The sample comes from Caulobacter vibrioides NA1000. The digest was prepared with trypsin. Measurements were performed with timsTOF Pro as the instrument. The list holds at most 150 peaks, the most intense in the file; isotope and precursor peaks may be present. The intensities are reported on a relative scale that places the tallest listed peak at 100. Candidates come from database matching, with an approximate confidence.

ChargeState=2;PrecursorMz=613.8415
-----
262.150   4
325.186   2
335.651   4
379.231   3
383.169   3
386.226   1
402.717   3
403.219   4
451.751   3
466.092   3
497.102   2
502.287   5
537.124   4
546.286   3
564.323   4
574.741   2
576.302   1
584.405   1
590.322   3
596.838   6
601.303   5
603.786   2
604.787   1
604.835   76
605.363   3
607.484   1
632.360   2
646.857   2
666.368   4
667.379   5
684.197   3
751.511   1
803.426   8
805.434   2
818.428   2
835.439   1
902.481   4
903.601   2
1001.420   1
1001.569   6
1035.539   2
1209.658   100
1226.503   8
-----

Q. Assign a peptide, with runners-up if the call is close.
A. QPVVHGPHLSR, 99%

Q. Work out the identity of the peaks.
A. y2 262.150, y6 666.368, y7 803.426, y8^2 451.751, y9 1001.569, b3 325.186, b6-17 601.303, b10-17 1035.539, prec-18^2 604.835

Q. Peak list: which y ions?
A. y2, y6, y7, y8 and y9.

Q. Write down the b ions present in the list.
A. b3.

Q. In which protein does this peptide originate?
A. DUF599 domain-containing protein (CCNA_01070, A0A0H3C5G8), residues 229 to 239.

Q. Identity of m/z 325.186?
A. What appears at m/z 325.186 is b3, namely the first 3 residues (QPV), charge 1+.